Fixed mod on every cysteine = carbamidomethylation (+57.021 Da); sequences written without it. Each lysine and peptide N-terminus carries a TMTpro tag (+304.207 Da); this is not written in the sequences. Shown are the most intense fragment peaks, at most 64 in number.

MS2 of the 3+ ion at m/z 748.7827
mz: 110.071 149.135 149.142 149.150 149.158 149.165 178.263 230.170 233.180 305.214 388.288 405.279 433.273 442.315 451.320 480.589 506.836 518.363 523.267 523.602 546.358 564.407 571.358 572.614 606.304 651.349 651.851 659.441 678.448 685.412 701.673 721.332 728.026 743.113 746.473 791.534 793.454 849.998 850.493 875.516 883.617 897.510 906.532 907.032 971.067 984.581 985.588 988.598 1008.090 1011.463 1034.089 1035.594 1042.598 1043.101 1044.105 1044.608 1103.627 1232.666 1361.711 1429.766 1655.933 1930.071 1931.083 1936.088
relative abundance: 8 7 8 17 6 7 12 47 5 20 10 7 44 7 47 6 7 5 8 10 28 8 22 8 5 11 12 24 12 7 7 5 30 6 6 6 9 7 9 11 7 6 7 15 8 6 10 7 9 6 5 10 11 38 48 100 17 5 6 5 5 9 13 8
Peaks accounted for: tag ion 305.214, a_1+ 405.279, b_1+ 433.273, y_2++ 442.315, y_1+ 451.320, y_3++ 506.836, a_2+ 518.363, b_2+ 546.358, y_4++ 571.358, b_3+ 659.441, y_6++ 685.412, b_4+ 746.473, y_8++ 793.454, y_9++ 849.998, y_9++ 13C 850.493, b_5+ 875.516, y_2+ 883.617, b_10++ 897.510, y_10++ 906.532, y_10++ 13C 907.032, b_6+ 988.598, b_7+ 1103.627, b_8+ 1232.666, b_9+ 1361.711
Best candidate: QLLSELDEEKK
Confidence: confident
Mods: only the fixed ones
Calculated mass: 2243.3194 Da
Mass error: +3.0 ppm
Cleavages seen: 10 of 10
Taxon: Mus musculus

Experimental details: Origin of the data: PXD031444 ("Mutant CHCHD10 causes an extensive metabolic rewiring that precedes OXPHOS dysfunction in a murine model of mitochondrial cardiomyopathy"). The material is from Mus musculus. Experimental condition: material: heart. Protease: trypsin. The instrument was Orbitrap Fusion Lumos, and the fragmentation method was HCD.